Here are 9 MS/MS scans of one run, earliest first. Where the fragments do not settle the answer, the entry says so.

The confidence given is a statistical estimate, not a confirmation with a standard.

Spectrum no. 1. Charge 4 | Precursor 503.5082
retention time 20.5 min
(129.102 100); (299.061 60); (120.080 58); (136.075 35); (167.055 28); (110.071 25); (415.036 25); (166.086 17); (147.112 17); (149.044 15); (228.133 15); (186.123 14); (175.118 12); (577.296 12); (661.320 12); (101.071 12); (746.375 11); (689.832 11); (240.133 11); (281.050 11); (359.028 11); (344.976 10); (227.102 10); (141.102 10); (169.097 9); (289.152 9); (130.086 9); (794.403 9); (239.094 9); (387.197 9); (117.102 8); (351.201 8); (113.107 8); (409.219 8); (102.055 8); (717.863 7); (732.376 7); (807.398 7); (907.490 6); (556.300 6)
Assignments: y(1) +F = 166.086 | y(2) +K[Carbamidomethyl] = 351.201 | y(4) +PE = 577.296 | y(4)++ = 289.152 | b(4) = 387.197 | b(12)++ = 661.320 | b(13)++ +L = 717.863 | y(9)-H2O++ = 556.300 | Imm-E = 102.055 | Imm-H = 110.071 | Imm-F = 120.080
Peptide: SGKNPNHFRPEGLPEK[Carbamidomethyl]F
Estimated confidence: 40%

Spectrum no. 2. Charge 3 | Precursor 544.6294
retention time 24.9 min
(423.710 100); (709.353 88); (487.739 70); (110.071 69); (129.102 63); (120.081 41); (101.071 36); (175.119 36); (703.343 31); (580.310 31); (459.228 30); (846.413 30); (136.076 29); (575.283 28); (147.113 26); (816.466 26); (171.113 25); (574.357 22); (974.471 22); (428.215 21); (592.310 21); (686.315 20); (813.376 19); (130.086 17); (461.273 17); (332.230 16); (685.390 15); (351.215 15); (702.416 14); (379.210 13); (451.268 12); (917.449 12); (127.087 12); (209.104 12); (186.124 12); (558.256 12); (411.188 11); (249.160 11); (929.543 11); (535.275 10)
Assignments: y(1) +K = 147.113 | y(3) +GK = 332.230 | y(4) +E = 461.273 | y(5) +L = 574.357 | y(6) +Q = 702.416 | y(7) +N = 816.466 | y(8) +L = 929.543 | b(4) = 428.215 | b(5) +F = 575.283 | b(6) +Q = 703.343 | y(1)-H2O = 129.102 | y(1)-NH3 = 130.086 | y(6)-NH3 = 685.390 | b(4)-NH3 = 411.188 | b(5)-NH3 = 558.256 | b(6)-NH3 = 686.315 | Imm-Q = 101.071 | Imm-F = 120.081
Peptide: [Delta:H(2)C(2)]-KGTDFQLNQLEGKK
Estimated confidence: 70%

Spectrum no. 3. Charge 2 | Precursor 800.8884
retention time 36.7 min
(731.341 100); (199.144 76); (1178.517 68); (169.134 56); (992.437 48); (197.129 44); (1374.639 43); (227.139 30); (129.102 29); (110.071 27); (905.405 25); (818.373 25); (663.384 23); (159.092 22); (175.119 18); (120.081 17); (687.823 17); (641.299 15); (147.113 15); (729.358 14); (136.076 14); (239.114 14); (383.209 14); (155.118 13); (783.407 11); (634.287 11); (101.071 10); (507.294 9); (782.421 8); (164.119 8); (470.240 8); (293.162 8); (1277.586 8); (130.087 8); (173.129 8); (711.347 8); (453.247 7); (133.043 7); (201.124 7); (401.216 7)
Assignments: y(1) +K = 147.113 | y(5) = 634.287 | y(6) +P = 731.341 | y(7) +S = 818.373 | y(8) +S = 905.405 | y(9) +S = 992.437 | y(10) +W = 1178.517 | y(11) +V = 1277.586 | y(12) +P = 1374.639 | y(12)++ = 687.823 | b(2) +[Delta:H(2)C(2)]-TV = 227.139 | b(7) = 783.407 | y(1)-H2O = 129.102 | y(1)-NH3 = 130.087 | a(2) = 199.144 | int. VP-CO = 169.134 | int. VP = 197.129 | int. PVW = 383.209 | int. PVWS = 470.240 | Imm-C(cam) = 133.043 | Imm-W = 159.092
Peptide: [Delta:H(2)C(2)]-TVPVWSSSPPTC[Carbamidomethyl]EK
Estimated confidence: 65%

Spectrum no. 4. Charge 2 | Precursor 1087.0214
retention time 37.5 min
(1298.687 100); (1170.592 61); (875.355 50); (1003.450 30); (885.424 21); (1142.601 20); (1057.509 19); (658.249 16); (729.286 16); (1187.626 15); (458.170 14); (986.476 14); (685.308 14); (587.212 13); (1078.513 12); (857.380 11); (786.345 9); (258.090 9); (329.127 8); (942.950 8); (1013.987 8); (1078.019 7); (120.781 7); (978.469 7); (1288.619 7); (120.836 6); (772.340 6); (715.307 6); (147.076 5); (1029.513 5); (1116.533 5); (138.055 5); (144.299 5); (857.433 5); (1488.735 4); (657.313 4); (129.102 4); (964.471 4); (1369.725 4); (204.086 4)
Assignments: y(1) +Q = 147.076 | y(8) = 875.355 | y(9) +K = 1003.450 | y(10) +I = 1116.533 | y(12) +TA = 1288.619 | y(14) +SI = 1488.735 | b(6) = 685.308 | b(7) +S = 772.340 | b(8) +I = 885.424 | b(9) +T = 986.476 | b(10) +A = 1057.509 | b(11) +I = 1170.592 | b(12) +K = 1298.687 | b(17)++ = 942.950 | b(18)++ +A = 978.469 | b(19)++ +A = 1013.987 | a(6) = 657.313 | a(8) = 857.433 | a(10) = 1029.513 | a(11) = 1142.601 | precursor-H2O++ = 1078.019 | precursor-NH3++ = 1078.513 | int. PC[Carbamidomethyl] = 258.090 | int. PC[Carbamidomethyl]A = 329.127 | int. PC[Carbamidomethyl]AE = 458.170 | int. PC[Carbamidomethyl]AEE = 587.212 | int. PC[Carbamidomethyl]AEEA = 658.249
Peptide: C[Pyro-carbamidomethyl]RGQSISITAIKPC[Carbamidomethyl]AEEAAQ
Estimated confidence: 70%

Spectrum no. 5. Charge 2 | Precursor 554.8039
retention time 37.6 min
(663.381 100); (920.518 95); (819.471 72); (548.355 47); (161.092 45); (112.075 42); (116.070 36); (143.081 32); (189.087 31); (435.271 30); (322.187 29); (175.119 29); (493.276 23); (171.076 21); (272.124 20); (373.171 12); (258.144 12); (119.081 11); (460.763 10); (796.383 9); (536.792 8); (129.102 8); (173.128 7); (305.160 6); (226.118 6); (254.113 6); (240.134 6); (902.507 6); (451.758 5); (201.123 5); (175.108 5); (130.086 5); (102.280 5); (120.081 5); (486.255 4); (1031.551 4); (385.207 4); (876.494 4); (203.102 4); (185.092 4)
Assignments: y(1) +R = 175.119 | y(2) +F = 322.187 | y(3) +L = 435.271 | y(4) +L = 548.355 | y(5) +D = 663.381 | y(6) +K[Formyl] = 819.471 | y(7) +T = 920.518 | y(7)++ = 460.763 | b(2) +ST = 189.087 | y(2)-NH3 = 305.160 | y(7)-H2O = 902.507 | y(7)-H2O++ = 451.758 | b(2)-H2O = 171.076 | b(3)-H2O = 272.124 | b(7)-H2O++ = 385.207 | a(2) = 161.092 | int. TT-CO = 175.108 | int. TT-H2O = 185.092 | int. TT = 203.102 | int. TK[Formyl]-H2O = 240.134 | int. TK[Formyl] = 258.144 | int. TK[Formyl]D = 373.171 | int. TK[Formyl]DL = 486.255 | Imm-F = 120.081
Peptide: STTK[Formyl]DLLFR
Estimated confidence: 90%
Modified residues: formylation on K4
Formula: C49H81N13O16
Precursor error: +0.7 ppm

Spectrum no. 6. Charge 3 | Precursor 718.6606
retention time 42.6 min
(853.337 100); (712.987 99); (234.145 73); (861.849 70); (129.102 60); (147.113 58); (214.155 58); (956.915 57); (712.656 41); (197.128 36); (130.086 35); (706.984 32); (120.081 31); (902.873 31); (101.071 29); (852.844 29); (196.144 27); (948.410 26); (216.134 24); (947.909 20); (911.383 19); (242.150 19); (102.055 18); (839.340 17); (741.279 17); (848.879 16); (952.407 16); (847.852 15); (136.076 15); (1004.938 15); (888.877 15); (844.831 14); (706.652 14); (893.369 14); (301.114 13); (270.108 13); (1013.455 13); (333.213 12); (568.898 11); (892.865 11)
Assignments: y(1) +K = 147.113 | y(2) +S = 234.145 | y(3) +V = 333.213 | y(17)++ = 956.915 | y(18)++ +L = 1013.455 | b(2) +QL = 242.150 | y(1)-H2O = 129.102 | y(1)-NH3 = 130.086 | y(2)-H2O = 216.134 | y(17)-H2O++ = 947.909 | y(17)-NH3++ = 948.410 | y(18)-NH3++ = 1004.938 | a(1) = 101.071 | a(2) = 214.155 | precursor-H2O+++ = 712.656 | precursor-NH3+++ = 712.987 | Imm-E = 102.055 | Imm-F = 120.081 | Imm-Y = 136.076
Peptide: QLSEGQNSFSNSYLEVVSK + a calcium ion in place of two protons (+37.947 Da) (site open)
Estimated confidence: 40%

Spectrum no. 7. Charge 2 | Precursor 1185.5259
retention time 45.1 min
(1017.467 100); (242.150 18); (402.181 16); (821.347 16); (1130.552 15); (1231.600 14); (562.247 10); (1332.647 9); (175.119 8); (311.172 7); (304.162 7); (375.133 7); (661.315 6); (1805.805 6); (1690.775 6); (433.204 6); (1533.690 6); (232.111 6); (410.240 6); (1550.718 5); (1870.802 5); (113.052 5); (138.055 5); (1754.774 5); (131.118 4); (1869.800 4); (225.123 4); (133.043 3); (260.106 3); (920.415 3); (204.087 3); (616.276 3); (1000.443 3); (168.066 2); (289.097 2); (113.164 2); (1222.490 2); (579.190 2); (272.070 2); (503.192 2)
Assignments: y(1) +R = 175.119 | y(2) +E = 304.162 | y(3) +E = 433.204 | y(4) +E = 562.247 | y(5) +V = 661.315 | y(6) +C[Carbamidomethyl] = 821.347 | y(7) +V = 920.415 | y(8) +P = 1017.467 | y(9) +L = 1130.552 | y(10) +T = 1231.600 | y(11) +T = 1332.647 | y(12) +W[Dioxidation] = 1550.718 | y(14) +GM[Oxidation] = 1754.774 | y(15) +D = 1869.800 | b(2) +IQ = 242.150 | b(3) +C[Carbamidomethyl] = 402.181 | b(5) +VD = 616.276 | y(8)-NH3 = 1000.443 | y(12)-NH3 = 1533.690 | y(14)-CH4SO = 1690.775 | y(15)-CH4SO = 1805.805 | b(2)-NH3 = 225.123 | b(10)-H2O = 1222.490 | int. C[Carbamidomethyl]V-CO = 232.111 | int. C[Carbamidomethyl]V = 260.106 | int. QC[Carbamidomethyl] = 289.097 | int. C[Carbamidomethyl]VD = 375.133 | int. QC[Carbamidomethyl]VD = 503.192 | Imm-C(cam) = 133.043 | y(15) isotope = 1870.802
Peptide: IQC[Carbamidomethyl]VDGM[Oxidation]W[Dioxidation]TTLPVC[Carbamidomethyl]VEEER
Estimated confidence: 90%
Modified residues: carbamidomethylation on C3, oxidation on M7, dioxidation on W8 and carbamidomethylation on C14
Formula: C98H156N26O36S3
Precursor error: +1.5 ppm

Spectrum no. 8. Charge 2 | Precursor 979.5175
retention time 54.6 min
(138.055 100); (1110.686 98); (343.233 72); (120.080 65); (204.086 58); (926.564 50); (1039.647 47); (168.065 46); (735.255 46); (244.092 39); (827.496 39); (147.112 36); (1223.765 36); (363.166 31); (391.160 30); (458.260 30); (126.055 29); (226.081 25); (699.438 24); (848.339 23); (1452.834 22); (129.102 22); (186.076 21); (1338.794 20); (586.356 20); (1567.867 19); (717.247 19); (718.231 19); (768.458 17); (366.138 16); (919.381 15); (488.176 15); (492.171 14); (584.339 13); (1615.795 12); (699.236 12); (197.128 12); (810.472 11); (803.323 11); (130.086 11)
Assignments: y(1) +K = 147.112 | y(3) +PV = 343.233 | y(4) +D = 458.260 | y(5) +K = 586.356 | y(6) +L = 699.438 | y(7) +Q = 827.496 | y(8) +V = 926.564 | y(9) +L = 1039.647 | y(10) +A = 1110.686 | y(11) +I = 1223.765 | y(12) +D = 1338.794 | y(13) +N = 1452.834 | y(14) +D = 1567.867 | b(2) +T[Formyl]N = 244.092 | b(3) +F = 391.160 | b(6) +DND = 735.255 | b(7) +I = 848.339 | b(8) +A = 919.381 | b(14) = 1615.795 | y(1)-H2O = 129.102 | y(1)-NH3 = 130.086 | y(7)-NH3 = 810.472 | b(2)-H2O = 226.081 | b(4)-H2O = 488.176 | b(6)-H2O = 717.247 | b(6)-NH3 = 718.231 | a(3) = 363.166 | int. PV = 197.128 | int. FDND = 492.171 | Imm-F = 120.080
Peptide: T[Formyl]NFDNDIALVQLKDPVK
Estimated confidence: 50%
Close rivals: [Formyl]-TNFDNDIALVQLKDPVK - 35%
Localization is not certain.

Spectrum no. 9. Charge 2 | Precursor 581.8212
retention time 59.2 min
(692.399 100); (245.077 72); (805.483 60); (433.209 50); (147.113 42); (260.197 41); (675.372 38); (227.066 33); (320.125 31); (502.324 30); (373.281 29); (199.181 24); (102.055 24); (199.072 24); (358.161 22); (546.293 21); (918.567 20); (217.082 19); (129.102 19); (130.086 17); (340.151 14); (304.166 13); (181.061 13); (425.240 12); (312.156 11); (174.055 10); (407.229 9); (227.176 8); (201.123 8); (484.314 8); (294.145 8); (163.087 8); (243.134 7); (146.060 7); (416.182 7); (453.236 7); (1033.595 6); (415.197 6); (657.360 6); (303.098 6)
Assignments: y(1) +K = 147.113 | y(2) +L = 260.197 | y(3) +I = 373.281 | y(4) +E = 502.324 | y(5) +W[Trp->Kynurenin] = 692.399 | y(6) +I = 805.483 | y(7) +L = 918.567 | y(8) +D = 1033.595 | b(2) +ED = 245.077 | b(3) +L = 358.161 | y(1)-H2O = 129.102 | y(1)-NH3 = 130.086 | y(4)-H2O = 484.314 | y(5)-NH3 = 675.372 | b(2)-H2O = 227.066 | b(3)-H2O = 340.151 | b(4)-H2O = 453.236 | a(1) = 102.055 | a(2) = 217.082 | int. LI-CO = 199.181 | int. LI = 227.176 | int. EI = 243.134 | int. IW[Trp->Kynurenin] = 304.166 | int. W[Trp->Kynurenin]E = 320.125 | int. IW[Trp->Kynurenin]E-H2O = 415.197 | int. IW[Trp->Kynurenin]E = 433.209 | int. LIW[Trp->Kynurenin]E = 546.293
Peptide: EDLIW[Trp->Kynurenin]EILK
Estimated confidence: 90%
Modified residues: oxidation to kynurenine on W5
Formula: C54H87N11O17
Precursor error: -0.3 ppm

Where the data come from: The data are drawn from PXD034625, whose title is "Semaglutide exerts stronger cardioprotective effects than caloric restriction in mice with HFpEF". The sample originates from Mus musculus. Aged female mice were fed a high-fat diet with angiotensin II infusion to model HFpEF, then treated with semaglutide, vehicle or pair feeding, and compared with chow controls. Left ventricle and plasma proteomes were measured. Proteins from plasma digested with trypsin, peptides fractionated offline (Dionex Ultimate 3000), separated by Easy-nLC 1200 and measured on Orbitrap Exploris 480 or Q Exactive HF; DDA library runs, DIA for samples. Sample details: material: blood plasma. Enzyme: trypsin. The data were collected using HCD fragmentation.